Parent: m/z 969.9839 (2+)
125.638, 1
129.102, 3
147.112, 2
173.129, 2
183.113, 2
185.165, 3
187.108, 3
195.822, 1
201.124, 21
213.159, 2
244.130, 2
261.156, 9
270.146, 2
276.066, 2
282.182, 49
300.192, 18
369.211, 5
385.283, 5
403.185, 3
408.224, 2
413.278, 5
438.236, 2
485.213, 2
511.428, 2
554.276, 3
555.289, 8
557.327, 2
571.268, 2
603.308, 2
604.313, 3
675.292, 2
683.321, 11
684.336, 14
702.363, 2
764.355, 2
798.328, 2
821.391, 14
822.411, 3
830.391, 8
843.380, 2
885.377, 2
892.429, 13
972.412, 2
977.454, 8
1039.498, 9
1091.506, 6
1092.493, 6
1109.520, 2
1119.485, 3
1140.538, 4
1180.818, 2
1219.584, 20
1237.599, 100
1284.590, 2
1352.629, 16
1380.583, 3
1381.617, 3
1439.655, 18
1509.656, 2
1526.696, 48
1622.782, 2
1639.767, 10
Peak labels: y1 +K = 147.112 | y2 +N = 261.156 | y3 +F = 408.224 | y4 +F = 555.289 | y5 +E = 684.336 | y6 +H = 821.391 | y7 +A = 892.429 | y8 +F = 1039.498 | y9 +T = 1140.538 | y10 +P = 1237.599 | y11 +D = 1352.629 | y12 +S = 1439.655 | y13 +S = 1526.696 | y14 +L = 1639.767 | b2 +LS = 201.124 | b3 +V = 300.192 | b4 +L = 413.278 | b7 +SSD = 702.363 | y1-H2O = 129.102 | y2-NH3 = 244.130 | y10-H2O = 1219.584 | y13-NH3 = 1509.656 | b2-H2O = 183.113 | b3-H2O = 282.182 | a2 = 173.129 | a4 = 385.283 | int VL-CO = 185.165 | int SV = 187.108 | int VL = 213.159 | int LSSD = 403.185 | int FAHE = 485.213 | int PTFAH = 554.276
Putative IDs:
- LSVLSSDPTFAHEFFNK [99%]
Mods: none | Calculated mass: 1937.9523 Da | Explained intensity: 82% | Bonds covered: 15 of 16 | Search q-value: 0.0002 | Protein's organism: Trichoplusia ni | Measured neutral mass: 1937.953 Da

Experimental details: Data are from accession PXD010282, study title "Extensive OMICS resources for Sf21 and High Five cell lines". The study's record names Spodoptera frugiperda and Trichoplusia ni. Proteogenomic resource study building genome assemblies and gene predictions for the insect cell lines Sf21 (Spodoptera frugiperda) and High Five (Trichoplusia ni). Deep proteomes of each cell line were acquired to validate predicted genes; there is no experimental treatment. Experimental condition: strain: High Five; material: cells; extract: tryptic peptides, high pH reversed-phase prefractionated; method: MaxQuant Andromeda peak list, HCD FTMS. Protease used: trypsin. Fragment peaks have been charge-reduced to 1+ wherever their charge could be determined.